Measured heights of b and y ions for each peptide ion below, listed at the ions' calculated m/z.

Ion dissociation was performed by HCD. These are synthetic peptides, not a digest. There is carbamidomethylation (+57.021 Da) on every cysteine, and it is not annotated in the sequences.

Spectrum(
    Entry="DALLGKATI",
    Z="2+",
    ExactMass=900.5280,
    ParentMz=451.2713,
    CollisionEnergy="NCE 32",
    mz_array=np.array([489.303, 187.071, 602.387, 300.155, 432.282, 132.102, 715.471, 233.150, 669.393, 304.187, 770.441, 413.239, 301.697, 470.261]),
    intensity_array=np.array([100, 90, 67, 55, 14, 13, 12, 8, 6, 4, 4, 3, 2, 1]),
    label=["y5", "b2", "y6", "b3", "y4", "y1", "y7", "y2", "b7", "y3", "b8", "b4", "y6++", "b5"]
)

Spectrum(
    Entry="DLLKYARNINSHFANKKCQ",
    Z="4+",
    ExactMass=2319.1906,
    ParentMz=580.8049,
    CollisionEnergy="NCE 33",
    mz_array=np.array([698.034, 660.339, 147.076, 229.118, 617.641, 748.377, 713.383, 448.226, 307.107, 677.340, 895.445, 563.297, 435.202, 475.925, 925.958, 644.854, 516.756, 633.361, 374.692, 560.272, 342.202, 601.338, 725.381, 822.436, 487.775, 548.627, 524.948, 617.293]),
    intensity_array=np.array([100, 97, 69, 61, 60, 40, 36, 34, 29, 29, 25, 21, 17, 14, 13, 12, 9, 9, 8, 8, 6, 6, 6, 6, 5, 5, 4, 4]),
    label=["y17+++", "y16+++", "y1", "b2", "y15+++", "y6", "b12++", "y7++", "y2", "y5", "y7", "y4", "y3", "b12+++", "y15++", "b11++", "y8++", "b5", "y6++", "y9++", "b3", "b10++", "b18+++", "b14++", "b8++", "b14+++", "b13+++", "y10++"]
)

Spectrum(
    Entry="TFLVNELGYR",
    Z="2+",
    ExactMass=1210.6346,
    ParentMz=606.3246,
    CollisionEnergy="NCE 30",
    mz_array=np.array([249.123, 751.373, 850.442, 963.526, 362.207, 508.288, 395.204, 637.330, 175.119, 338.182, 461.276, 482.267, 704.361, 1037.530, 1110.594, 575.319]),
    intensity_array=np.array([100, 85, 72, 72, 41, 21, 18, 16, 6, 4, 4, 3, 2, 2, 2, 1]),
    label=["b2", "y6", "y7", "y8", "b3", "y4", "y3", "y5", "y1", "y2", "b4", "y8++", "b6", "b9", "y9", "b5"]
)

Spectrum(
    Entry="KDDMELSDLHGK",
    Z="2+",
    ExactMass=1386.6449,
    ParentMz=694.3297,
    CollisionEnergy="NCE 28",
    mz_array=np.array([204.134, 341.193, 454.277, 656.336, 769.420, 934.382, 1259.557, 630.282, 359.156, 1047.466, 898.463, 1029.503, 1144.530, 621.277, 592.766, 244.129, 1184.525, 619.239, 732.323, 569.304, 490.197, 1241.547, 819.355, 147.113, 572.769, 515.255, 449.735]),
    intensity_array=np.array([100, 88, 82, 67, 64, 61, 61, 54, 47, 47, 46, 44, 44, 43, 40, 36, 34, 29, 27, 19, 18, 11, 9, 8, 6, 2, 1]),
    label=["y2", "y3", "y4", "y6", "y7", "b8", "y11", "y11++", "b3", "b9", "y8", "y9", "y10", "b11++", "b10++", "b2", "b10", "b5", "b6", "y5", "b4", "b11", "b7", "y1", "y10++", "y9++", "y8++"]
)